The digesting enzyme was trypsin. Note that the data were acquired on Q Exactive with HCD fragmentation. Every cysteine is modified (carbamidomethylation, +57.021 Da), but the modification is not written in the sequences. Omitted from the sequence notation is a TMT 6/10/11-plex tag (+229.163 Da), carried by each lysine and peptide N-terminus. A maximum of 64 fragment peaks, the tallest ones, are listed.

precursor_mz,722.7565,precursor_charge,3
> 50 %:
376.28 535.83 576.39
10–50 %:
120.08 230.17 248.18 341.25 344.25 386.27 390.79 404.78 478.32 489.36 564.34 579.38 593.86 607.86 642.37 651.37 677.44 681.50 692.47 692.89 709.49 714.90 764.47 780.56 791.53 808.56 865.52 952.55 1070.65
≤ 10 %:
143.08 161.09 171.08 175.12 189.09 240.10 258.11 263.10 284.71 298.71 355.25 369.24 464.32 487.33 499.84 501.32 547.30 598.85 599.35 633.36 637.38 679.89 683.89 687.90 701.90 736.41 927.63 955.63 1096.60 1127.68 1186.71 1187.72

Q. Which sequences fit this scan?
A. RPLIVFDGSSTSTSIK [0.99]

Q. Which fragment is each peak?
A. y1 376.28, y2 489.36, y3 576.39, y4 677.44, y5 764.47, y6 865.52, y7 952.55, y9 1096.60, b1 386.27, b3++ 298.71, b4 709.49, b4++ 355.25, b5 808.56, b5++ 404.78, b6 955.63, b6++ 478.32, b7 1070.65, b7++ 535.83, b8 1127.68, b8++ 564.34, b9++ 607.86, b10++ 651.37, b11++ 701.90, b3-NH3 579.38, b4-NH3 692.47, b5-NH3 791.53, b9-H2O++ 598.85, b10-H2O++ 642.37, b11-H2O++ 692.89, b12-H2O++ 736.41, a4 681.50, a5 780.56, a6 927.63, internal-ST-CO 161.09, internal-ST-H2O 171.08, internal-ST 189.09, internal-FD 263.10, F immonium 120.08, whole tag 230.17, b9-H2O++ M+1 599.35

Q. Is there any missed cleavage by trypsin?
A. There are none.

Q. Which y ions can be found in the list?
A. y1, y2, y3, y4, y5, y6, y7 and y9.